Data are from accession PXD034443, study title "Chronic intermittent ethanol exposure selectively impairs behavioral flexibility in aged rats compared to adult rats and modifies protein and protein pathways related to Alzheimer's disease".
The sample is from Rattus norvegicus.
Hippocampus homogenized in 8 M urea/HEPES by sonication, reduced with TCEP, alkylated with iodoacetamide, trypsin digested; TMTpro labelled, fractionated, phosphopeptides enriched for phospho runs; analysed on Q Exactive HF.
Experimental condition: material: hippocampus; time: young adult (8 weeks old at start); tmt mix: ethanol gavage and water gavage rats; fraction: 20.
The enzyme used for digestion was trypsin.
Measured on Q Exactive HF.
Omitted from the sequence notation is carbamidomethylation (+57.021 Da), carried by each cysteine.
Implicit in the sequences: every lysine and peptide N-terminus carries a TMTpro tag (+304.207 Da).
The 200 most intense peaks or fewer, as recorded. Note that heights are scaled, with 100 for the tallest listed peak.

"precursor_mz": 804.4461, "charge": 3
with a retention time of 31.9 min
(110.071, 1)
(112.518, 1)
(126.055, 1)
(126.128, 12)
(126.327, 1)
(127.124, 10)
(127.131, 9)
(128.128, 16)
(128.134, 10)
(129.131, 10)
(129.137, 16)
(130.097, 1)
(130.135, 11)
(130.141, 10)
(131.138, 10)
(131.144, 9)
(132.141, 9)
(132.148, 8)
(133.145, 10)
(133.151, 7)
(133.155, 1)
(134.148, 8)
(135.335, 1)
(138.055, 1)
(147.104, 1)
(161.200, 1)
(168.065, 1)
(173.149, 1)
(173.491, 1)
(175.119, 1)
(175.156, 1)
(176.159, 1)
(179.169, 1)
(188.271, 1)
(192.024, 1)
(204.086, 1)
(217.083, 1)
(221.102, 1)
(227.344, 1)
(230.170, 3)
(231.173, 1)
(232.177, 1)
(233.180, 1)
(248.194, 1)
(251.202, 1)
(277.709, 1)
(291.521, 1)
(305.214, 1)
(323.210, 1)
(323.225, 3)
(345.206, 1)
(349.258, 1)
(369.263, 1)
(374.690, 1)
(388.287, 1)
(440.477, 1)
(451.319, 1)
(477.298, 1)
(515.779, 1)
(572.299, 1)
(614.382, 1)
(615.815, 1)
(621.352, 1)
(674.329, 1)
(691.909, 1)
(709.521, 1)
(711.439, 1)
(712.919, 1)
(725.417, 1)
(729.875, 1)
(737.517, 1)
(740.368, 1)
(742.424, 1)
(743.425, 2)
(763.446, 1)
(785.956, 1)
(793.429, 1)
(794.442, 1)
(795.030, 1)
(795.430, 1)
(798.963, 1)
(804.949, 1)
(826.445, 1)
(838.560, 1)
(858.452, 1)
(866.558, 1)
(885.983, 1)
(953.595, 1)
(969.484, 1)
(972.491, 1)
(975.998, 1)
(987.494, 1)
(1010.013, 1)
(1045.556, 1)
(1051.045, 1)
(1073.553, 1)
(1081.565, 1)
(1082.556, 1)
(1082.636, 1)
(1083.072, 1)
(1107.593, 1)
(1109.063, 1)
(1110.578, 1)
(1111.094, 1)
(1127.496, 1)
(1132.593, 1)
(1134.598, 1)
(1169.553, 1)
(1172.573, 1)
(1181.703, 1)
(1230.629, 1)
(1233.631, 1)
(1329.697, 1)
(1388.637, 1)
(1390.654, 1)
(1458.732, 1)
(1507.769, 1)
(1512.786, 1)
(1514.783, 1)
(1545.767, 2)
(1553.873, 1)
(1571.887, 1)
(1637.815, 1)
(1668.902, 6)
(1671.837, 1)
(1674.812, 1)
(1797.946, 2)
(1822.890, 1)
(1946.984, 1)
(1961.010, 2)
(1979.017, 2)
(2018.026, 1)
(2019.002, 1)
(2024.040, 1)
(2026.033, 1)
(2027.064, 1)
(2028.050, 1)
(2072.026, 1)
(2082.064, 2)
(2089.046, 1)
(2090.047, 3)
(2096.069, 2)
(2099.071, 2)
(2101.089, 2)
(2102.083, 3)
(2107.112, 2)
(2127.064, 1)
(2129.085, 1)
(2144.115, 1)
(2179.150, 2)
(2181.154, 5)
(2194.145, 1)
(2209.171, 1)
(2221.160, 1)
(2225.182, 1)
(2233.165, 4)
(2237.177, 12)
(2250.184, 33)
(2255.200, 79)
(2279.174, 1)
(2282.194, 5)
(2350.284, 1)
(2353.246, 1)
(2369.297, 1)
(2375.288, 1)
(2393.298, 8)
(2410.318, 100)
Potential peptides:
#1 KESEVSREDEYK, strong, 90%
Calculated monoisotopic mass: 2410.3162 Da
Precursor mass error: +0.1 ppm
Share of listed intensity explained: 39%
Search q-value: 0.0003
Species: Rattus norvegicus
Observed mass: 2410.316 Da
Identified fragments: 126.128 [reporter ion], 127.124 [reporter ion], 127.131 [reporter ion], 128.128 [reporter ion], 128.134 [reporter ion], 129.131 [reporter ion], 129.137 [reporter ion], 130.135 [reporter ion], 130.141 [reporter ion], 131.138 [reporter ion], 131.144 [reporter ion], 132.141 [reporter ion], 132.148 [reporter ion], 133.145 [reporter ion], 133.151 [reporter ion], 133.155 [reporter ion], 134.148 [reporter ion], 305.214 [cleaved tag], 369.263 [b_1++], 451.319 [y_1], 477.298 [b_3++], 572.299 [y_6++], 614.382 [y_2], 615.815 [y_7++], 709.521 [a_1], 712.919 [b_7++], 725.417 [y_3-H2O], 729.875 [y_9++], 737.517 [b_1], 743.425 [y_3], 826.445 [b_9-NH3++], 838.560 [a_2], 858.452 [y_4], 866.558 [b_2], 953.595 [b_3], 969.484 [y_5-H2O], 972.491 [b_11-NH3++], 987.494 [y_5], 1082.636 [b_4], 1181.703 [b_5], 1230.629 [y_7], 1329.697 [y_8], 1458.732 [y_9], 1545.767 [y_10], 1553.873 [b_8], 1668.902 [b_9], 1674.812 [y_11], 1797.946 [b_10], 1961.010 [b_11]